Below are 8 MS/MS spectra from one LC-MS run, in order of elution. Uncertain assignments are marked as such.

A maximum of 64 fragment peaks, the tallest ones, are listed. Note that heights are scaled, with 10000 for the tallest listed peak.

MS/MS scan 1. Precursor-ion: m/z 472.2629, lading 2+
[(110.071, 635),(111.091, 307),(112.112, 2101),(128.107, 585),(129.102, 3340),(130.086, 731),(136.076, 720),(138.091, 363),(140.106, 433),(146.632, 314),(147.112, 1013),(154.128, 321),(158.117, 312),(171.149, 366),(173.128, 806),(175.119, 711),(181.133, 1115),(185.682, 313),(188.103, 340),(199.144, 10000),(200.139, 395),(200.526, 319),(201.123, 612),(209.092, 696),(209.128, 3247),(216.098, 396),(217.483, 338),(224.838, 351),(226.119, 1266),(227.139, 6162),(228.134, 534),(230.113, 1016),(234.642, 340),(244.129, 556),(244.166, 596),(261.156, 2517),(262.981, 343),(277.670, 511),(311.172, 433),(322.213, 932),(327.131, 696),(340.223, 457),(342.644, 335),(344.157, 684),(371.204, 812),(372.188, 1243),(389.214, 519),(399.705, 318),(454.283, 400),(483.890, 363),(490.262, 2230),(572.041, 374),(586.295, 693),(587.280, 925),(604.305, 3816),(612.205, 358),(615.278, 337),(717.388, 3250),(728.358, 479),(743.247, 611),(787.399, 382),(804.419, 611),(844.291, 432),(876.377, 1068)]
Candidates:
1. (+26)-LSINTQNK (prob. 85%)
Precursor error: -2.3 ppm
Bond coverage: 7 of 7
Observed mass: 942.511 Da
Order taken from the database: none
Labelled peaks:
112.112  a1
129.102  y1-H2O
130.086  y1-NH3
140.106  b1
147.112  y1
173.128  int. SI-CO
188.103  int. NT-CO
199.144  a2
200.139  int. IN-CO
201.123  int. SI
209.128  b2-H2O
216.098  int. NT
227.139  b2
228.134  int. IN
230.113  int. TQ
244.129  y2-NH3
261.156  y2
322.213  b3-H2O
340.223  b3
344.157  int. NTQ
371.204  y3-H2O
372.188  y3-NH3
389.214  y3
490.262  y4
586.295  y5-H2O
587.280  y5-NH3
604.305  y5
717.388  y6
787.399  y7-NH3
804.419  y7

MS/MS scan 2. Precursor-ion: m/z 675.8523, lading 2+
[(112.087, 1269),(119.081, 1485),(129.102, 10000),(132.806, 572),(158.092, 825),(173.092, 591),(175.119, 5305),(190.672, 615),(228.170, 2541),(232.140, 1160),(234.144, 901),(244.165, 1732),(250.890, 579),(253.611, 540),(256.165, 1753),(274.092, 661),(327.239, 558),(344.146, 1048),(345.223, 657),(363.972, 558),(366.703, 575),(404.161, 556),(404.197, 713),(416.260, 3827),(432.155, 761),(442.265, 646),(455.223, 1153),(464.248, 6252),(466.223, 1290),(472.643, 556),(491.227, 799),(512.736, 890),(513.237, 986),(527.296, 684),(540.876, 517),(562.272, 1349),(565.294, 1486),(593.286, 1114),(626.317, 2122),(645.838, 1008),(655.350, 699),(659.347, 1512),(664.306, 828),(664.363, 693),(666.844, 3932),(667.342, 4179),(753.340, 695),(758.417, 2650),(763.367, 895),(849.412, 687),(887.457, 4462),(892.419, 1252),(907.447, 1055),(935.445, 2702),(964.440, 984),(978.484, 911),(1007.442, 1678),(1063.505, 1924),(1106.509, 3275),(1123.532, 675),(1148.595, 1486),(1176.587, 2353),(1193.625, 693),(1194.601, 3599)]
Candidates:
1. VKVDEVGGEALGR with a sodium ion in place of a proton (+21.982 Da); the site is not settled (prob. 90%)
Observed mass: 1349.690 Da
Labelled peaks:
112.087  imm(R-NH3)
158.092  y1-NH3
175.119  y1
228.170  b2
232.140  y2
327.239  b3
345.223  y3
416.260  y4
464.248  b4
512.736  y10++
513.237  y10++ isotope
527.296  y5-H2O
562.272  y11++
565.294  a5
593.286  b5
626.317  y12++
659.347  y7
666.844  parent-H2O++
667.342  parent-NH3++
758.417  y8
887.457  y9
907.447  a9
935.445  b9
1007.442  y10-NH3
1106.509  y11-NH3
1123.532  y11
1148.595  a12
1176.587  b12

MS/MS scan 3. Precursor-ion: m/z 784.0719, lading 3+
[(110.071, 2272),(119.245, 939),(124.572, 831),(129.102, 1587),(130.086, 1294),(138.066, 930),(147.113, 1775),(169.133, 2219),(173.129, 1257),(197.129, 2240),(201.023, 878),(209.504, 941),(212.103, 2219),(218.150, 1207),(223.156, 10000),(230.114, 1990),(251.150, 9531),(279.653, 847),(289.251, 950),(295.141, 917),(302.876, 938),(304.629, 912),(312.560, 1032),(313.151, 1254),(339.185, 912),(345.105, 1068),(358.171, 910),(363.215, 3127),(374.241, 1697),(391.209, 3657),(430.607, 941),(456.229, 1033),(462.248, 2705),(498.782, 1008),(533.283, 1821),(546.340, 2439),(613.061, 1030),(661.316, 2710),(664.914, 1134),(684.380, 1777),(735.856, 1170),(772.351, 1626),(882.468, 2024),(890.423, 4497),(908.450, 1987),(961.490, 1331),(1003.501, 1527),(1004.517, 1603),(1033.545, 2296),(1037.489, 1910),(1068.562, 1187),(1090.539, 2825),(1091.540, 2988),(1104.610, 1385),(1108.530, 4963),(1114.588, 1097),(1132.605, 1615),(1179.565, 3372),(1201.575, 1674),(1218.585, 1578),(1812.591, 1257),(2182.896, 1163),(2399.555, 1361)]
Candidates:
1. HIPVVTQGSNVQSLTQD(cam)DGVAK (prob. 35%)
2. HIPVVTQGSNVQSLTQDD(cam)GVAK (prob. 35%)
The fragments leave the site open.
Observed mass: 2349.194 Da
Labelled peaks for the first candidate:
110.071  imm(H)
129.102  y1-H2O
130.086  y1-NH3
147.113  y1
169.133  int. PV-CO
197.129  int. PV
212.103  int. TQ-H2O
218.150  y2
223.156  a2
230.114  int. TQ
251.150  b2
345.105  int. D(cam)DG
358.171  int. GSNV
374.241  y4
546.340  b5
661.316  y6
772.351  y7-NH3
890.423  y8
1003.501  y9
1033.545  b10
1090.539  y10
1091.540  y10 isotope
1104.610  a11
1132.605  b11
1201.575  y11-NH3

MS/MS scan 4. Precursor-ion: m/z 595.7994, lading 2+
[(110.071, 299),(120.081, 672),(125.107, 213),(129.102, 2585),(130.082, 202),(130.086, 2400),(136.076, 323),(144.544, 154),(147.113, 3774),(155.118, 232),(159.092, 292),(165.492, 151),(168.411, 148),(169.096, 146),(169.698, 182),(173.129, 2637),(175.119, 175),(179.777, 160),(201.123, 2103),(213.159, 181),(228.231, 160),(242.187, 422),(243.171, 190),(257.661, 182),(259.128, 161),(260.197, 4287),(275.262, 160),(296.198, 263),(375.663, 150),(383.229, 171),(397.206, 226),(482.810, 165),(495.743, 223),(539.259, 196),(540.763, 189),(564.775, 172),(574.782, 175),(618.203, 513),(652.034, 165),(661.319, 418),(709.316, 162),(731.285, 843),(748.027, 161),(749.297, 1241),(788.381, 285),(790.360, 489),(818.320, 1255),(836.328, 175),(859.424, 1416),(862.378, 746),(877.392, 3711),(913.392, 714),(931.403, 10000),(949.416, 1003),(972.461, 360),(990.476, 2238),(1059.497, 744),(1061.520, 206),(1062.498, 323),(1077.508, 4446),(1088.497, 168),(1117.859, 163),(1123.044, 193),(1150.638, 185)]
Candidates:
1. LSISETYDLK with a sodium ion in place of a proton (+21.982 Da); the site is not settled (prob. 90%)
Observed mass: 1189.584 Da
Labelled peaks:
129.102  y1-H2O
130.086  y1-NH3
136.076  imm(Y)
147.113  y1
173.129  a2
201.123  b2
242.187  y2-H2O
243.171  y2-NH3
260.197  y2
296.198  b3-H2O
383.229  b4-H2O
397.206  y3
495.743  y8++
539.259  y9++
661.319  y5
790.360  y6
877.392  y7
913.392  b8-H2O
931.403  b8
972.461  y8-H2O
990.476  y8
1059.497  y9-H2O
1077.508  y9

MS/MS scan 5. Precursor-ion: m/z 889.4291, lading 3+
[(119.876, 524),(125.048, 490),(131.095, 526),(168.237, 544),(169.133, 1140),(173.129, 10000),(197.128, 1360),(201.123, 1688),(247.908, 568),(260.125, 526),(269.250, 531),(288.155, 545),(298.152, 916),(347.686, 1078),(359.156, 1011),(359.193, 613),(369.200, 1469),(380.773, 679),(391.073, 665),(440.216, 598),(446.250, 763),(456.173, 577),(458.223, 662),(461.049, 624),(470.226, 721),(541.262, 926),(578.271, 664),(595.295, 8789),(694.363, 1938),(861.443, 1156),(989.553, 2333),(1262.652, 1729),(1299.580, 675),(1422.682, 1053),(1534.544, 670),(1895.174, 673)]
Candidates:
1. TVSAEAVESQELC(cam)GSEVPVVPEHGR (prob. 90%)
Precursor error: +0.0 ppm
Bond coverage: 9 of 24
Observed mass: 2665.265 Da
Order taken from the database: T1-V2, E5-L12, G14-E16, V17-V19, P21-E22, H23-R25
Labelled peaks:
169.133  int. VP-CO
173.129  a2
197.128  int. VP
201.123  b2
288.155  b3
298.152  y5++
347.686  y6++
359.156  int. SAEA
359.193  b4
369.200  y3
458.223  int. SQEL
470.226  b5-H2O
541.262  b6-H2O
578.271  y5-NH3
595.295  y5
694.363  y6
989.553  y9
1262.652  y12
1422.682  y13

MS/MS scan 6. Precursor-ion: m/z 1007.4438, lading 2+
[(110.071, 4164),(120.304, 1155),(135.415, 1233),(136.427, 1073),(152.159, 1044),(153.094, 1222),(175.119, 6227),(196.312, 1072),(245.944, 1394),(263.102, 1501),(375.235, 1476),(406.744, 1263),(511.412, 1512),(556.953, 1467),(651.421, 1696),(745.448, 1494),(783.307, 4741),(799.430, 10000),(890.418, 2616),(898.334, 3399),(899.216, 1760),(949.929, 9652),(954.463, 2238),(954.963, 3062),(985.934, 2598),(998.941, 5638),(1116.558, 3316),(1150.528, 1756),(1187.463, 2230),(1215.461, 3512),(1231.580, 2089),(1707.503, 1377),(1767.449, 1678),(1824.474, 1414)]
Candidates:
1. DFVHFDDTSEPPTETVR and a sodium ion in place of a proton (+21.982 Da), position not fixed by the fragments (prob. 40%)
Observed mass: 2012.873 Da
Labelled peaks:
110.071  imm(H)
175.119  y1
263.102  b2
375.235  y3
783.307  b6
799.430  y7
898.334  b7
949.929  y16++
1116.558  y10
1187.463  a10
1215.461  b10
1231.580  y11

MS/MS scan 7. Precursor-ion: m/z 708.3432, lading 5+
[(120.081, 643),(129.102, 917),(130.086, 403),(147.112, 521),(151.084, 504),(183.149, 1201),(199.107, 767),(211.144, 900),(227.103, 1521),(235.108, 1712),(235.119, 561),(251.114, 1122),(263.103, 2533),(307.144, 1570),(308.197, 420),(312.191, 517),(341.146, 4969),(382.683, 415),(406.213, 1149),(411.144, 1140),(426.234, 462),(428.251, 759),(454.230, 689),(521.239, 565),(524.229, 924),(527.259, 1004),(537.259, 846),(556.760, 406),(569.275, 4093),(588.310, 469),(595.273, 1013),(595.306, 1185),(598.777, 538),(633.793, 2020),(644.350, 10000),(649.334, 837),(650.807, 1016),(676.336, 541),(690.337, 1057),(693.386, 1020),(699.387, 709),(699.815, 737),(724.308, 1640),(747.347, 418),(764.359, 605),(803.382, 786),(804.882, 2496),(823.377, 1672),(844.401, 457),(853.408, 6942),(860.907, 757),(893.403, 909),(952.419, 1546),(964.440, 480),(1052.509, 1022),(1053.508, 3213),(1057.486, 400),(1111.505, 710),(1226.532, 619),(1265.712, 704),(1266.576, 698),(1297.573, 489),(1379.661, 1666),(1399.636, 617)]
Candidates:
1. (+26)-SHC(cam)IAEVEKDAIPENLPPLTADFAEDKDVC(cam)K (prob. 75%)
Observed mass: 3536.680 Da
Labelled peaks:
120.081  imm(F)
129.102  y1-H2O
130.086  y1-NH3
147.112  y1
183.149  int. IP-CO
199.107  int. PE-CO
211.144  int. IP
227.103  int. PE
235.108  int. DF-CO
251.114  b2
263.103  int. DF
307.144  y2
308.197  int. LPP
312.191  int. PLT
341.146  int. PEN
382.683  y6++
406.213  y3
411.144  b3
428.251  int. KDAI
454.230  int. IPEN
521.239  y4
524.229  b4
569.275  y15+++
595.306  int. PPLTAD
633.793  b11++
649.334  y5
676.336  b18+++
690.337  b12++
699.815  y12++
724.308  b6
764.359  y6
803.382  b14++
804.882  y14++
823.377  b7
844.401  y15-H2O++
853.408  y15++
893.403  y7
952.419  b8
964.440  y8
1111.505  y9
1226.532  y10
1266.576  b11
1297.573  y11
1379.661  b12

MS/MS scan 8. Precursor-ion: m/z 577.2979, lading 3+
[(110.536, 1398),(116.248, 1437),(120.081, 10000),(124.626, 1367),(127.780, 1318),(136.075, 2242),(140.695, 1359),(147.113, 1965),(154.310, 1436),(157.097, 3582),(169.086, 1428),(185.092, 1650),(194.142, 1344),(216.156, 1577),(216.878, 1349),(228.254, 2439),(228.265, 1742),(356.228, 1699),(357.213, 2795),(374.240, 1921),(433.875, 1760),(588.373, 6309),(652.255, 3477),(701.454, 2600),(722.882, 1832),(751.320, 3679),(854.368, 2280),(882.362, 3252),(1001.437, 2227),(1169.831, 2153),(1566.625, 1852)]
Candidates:
1. SPTSQEVMFLTIQVK with a sodium ion in place of a proton (+21.982 Da) (unlocalised) (prob. 90%)
Observed mass: 1728.872 Da
Labelled peaks:
120.081  imm(F)
147.113  y1
157.097  a2
185.092  b2
356.228  y3-H2O
357.213  y3-NH3
374.240  y3
588.373  y5
652.255  b6
701.454  y6
722.882  y12++
751.320  b7
854.368  a8
882.362  b8

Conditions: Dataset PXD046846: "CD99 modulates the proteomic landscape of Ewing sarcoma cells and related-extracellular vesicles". The sample material stems from Homo sapiens. The sample: strain: TC-71; material: extracellular vesicles from cell culture medium; health: Ewing sarcoma; medium: IMDM with 10% vesicle-depleted fetal bovine serum; time: 24 h conditioning; extract: RIPA lysate, tryptic digest. Digestion was done with trypsin. Acquisition was done on Q Exactive.